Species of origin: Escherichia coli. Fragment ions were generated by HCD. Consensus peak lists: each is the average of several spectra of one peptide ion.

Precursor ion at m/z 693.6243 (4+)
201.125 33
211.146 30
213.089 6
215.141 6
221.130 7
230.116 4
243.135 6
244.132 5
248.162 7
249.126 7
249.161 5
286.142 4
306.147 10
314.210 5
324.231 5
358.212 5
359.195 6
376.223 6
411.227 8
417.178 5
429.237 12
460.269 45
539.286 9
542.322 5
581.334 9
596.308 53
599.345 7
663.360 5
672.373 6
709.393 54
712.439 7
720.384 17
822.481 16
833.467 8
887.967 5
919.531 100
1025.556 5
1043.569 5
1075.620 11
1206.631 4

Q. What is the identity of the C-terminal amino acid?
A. The residue is lysine (K).

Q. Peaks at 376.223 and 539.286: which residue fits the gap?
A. Peak-to-peak difference 163.063; matches tyrosine (Y), residue mass 163.063.

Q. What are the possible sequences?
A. SILDLGLTTEYLETFGVPLIGYQTK [very strong]

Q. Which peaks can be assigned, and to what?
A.
919.531: y8
709.393: y6
596.308: y5
460.269: y8^2
201.125: b2
211.146: int(PL)
822.481: y7
429.237: b4
1075.620: y10
306.147: int(TFG)
539.286: y4
581.334: b6-18
411.227: b4-18
221.130: int(TF-28)
599.345: b6
248.162: y2
249.126: int(TF)
215.141: int(LT)
376.223: y3
243.135: int(LE)
359.195: y3-17
672.373: int(PLIGYQ)
1025.556: b10-18
1043.569: b10
324.231: int(PLI)
314.210: b3
358.212: y3-18
542.322: b5
230.116: int(QT)
286.142: int(DLG)
1206.631: b11

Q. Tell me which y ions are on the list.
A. y2, y3, y4, y5, y6, y7, y8 and y10.

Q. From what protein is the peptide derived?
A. Pseudouridine-5'-phosphate glycosidase (psuG, P33025), residues 167 to 191.

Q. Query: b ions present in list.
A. b2, b3, b4, b5, b6, b10 and b11.